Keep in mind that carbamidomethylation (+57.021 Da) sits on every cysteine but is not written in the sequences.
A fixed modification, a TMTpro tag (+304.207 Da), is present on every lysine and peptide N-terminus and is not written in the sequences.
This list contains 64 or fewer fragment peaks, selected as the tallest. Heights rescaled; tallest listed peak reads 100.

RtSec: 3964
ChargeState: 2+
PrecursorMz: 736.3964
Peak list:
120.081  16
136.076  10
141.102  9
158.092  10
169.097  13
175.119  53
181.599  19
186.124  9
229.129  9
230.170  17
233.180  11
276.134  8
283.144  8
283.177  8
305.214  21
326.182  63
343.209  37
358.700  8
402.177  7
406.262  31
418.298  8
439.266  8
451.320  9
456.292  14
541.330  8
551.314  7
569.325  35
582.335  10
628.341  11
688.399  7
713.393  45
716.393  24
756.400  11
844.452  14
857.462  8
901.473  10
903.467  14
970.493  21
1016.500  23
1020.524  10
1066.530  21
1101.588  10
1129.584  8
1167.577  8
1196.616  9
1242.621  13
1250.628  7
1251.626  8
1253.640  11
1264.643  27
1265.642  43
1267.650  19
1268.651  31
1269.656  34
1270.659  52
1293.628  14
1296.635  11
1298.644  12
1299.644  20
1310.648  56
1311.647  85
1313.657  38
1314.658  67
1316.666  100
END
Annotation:
m/z 175.119: y1 +R
m/z 343.209: y3 +PA
m/z 456.292: y4 +L
m/z 628.341: y6 +GS[Formyl]
m/z 756.400: y7 +Q
m/z 903.467: y8 +F
m/z 1066.530: y9 +Y
m/z 406.262: b1 +T
m/z 569.325: b2 +Y
m/z 716.393: b3 +F
m/z 844.452: b4 +Q
m/z 901.473: b5 +G
m/z 1016.500: b6 +S[Formyl]
m/z 1129.584: b7 +L
m/z 158.092: y1-NH3
m/z 229.129: y2-NH3
m/z 326.182: y3-NH3
m/z 439.266: y4-NH3
m/z 551.314: b2-H2O
m/z 541.330: a2
m/z 688.399: a3
m/z 1101.588: a7
m/z 120.081: imm F
m/z 136.076: imm Y
m/z 305.214: intact tag
Possible identities:
#1 TYFQGS[Formyl]LPAR, probability 0.90
Modified residues: formylation on S6
Formula: C61[13C]7H103N15[15N]2O19
Mass error: -0.6 ppm
Matched intensity: 35%
From protein: 2-iminobutanoate/2-iminopropanoate deaminase (Rida, P52760)
Location: 98-107
Taxon: Mus musculus

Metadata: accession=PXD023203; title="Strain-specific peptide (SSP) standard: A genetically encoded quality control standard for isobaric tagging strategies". The sample was taken from Mus musculus. Conditions of this sample: material: liver; mixed channels: liver from 8 mouse strains (129S1/SvImJ, A/J, C57BL/6J, CAST/EiJ, NOD/ShiLtJ, NZO/HlLtJ, PWK/PhJ, WSB/EiJ). Proteolysis: trypsin. The fragmentation method was HCD, and the measurements were made on Orbitrap Eclipse.